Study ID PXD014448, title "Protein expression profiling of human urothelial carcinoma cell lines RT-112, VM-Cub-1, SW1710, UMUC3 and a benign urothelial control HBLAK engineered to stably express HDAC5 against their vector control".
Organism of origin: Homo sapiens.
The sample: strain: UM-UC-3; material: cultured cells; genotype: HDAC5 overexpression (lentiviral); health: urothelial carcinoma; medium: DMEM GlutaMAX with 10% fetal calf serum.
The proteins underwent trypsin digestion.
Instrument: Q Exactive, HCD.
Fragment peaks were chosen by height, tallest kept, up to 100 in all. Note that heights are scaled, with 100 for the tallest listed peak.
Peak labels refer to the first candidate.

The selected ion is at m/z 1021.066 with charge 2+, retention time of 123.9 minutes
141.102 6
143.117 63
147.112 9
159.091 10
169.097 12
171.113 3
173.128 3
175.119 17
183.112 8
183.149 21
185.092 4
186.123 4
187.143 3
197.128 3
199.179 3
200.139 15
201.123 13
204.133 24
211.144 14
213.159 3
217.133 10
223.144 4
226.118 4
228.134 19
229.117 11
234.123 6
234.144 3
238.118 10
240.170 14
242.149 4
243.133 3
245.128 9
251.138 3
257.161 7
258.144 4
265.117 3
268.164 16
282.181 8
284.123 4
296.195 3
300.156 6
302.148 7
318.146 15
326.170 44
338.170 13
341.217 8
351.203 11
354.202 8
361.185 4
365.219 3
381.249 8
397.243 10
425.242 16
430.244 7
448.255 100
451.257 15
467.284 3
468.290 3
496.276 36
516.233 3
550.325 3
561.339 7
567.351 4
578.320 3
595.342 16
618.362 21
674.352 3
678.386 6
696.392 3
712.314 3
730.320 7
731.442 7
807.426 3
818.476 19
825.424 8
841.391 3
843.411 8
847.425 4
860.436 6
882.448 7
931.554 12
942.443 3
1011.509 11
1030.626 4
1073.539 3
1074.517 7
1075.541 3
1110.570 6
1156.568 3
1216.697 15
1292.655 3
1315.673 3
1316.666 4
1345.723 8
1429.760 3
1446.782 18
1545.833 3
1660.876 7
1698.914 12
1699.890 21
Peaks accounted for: 147.112 -> y1 +K, 204.133 -> y2 +G, 351.203 -> y3 +F, 448.255 -> y4 +P, 561.339 -> y5 +L, 618.362 -> y6 +G, 731.442 -> y7 +L, 818.476 -> y8 +S, 931.554 -> y9 +I, 1030.626 -> y10 +V, 1216.697 -> y12 +GE, 1345.723 -> y13 +E, 1446.782 -> y14 +T, 1545.833 -> y15 +V, 1660.876 -> y16 +D, 171.113 -> b1 +[Carbamidomethyl]-L, 268.164 -> b2 +P, 381.249 -> b3 +I, 496.276 -> b4 +D, 595.342 -> b5 +V, 696.392 -> b6 +T, 825.424 -> b7 +E, 882.448 -> b8 +G, 1011.509 -> b9 +E, 1110.570 -> b10 +V, 186.123 -> y2-H2O, 430.244 -> y4-H2O, 1429.760 -> y14-NH3, 678.386 -> b6-H2O, 807.426 -> b7-H2O, 1292.655 -> b12-H2O, 143.117 -> a1, 240.170 -> a2, 567.351 -> a5, 173.128 -> internal VT-CO, 183.112 -> internal VT-H2O, 183.149 -> internal PI-CO, 201.123 -> internal VT, 211.144 -> internal PI, 213.159 -> internal VI, 217.133 -> internal PF-CO, 229.117 -> internal ID, 245.128 -> internal PF, 258.144 -> internal SLG, 302.148 -> internal PFG, 326.170 -> internal PID, 425.242 -> internal PIDV
ID: [Carbamidomethyl]-LPIDVTEGEVISLGLPFGK
P(correct): 85%
Runners-up: none found
Modified residues: carbamidomethylation on the N-terminus | Formula: C94H153N21O29 | Theoretical neutral mass: 2040.1143 Da | Bond coverage: 18 of 18 | Protein match: Polypyrimidine tract-binding protein 1 (PTBP1, P26599) | Location: 66-84 | Taxon: Homo sapiens | Order not fixed by the main ion series: none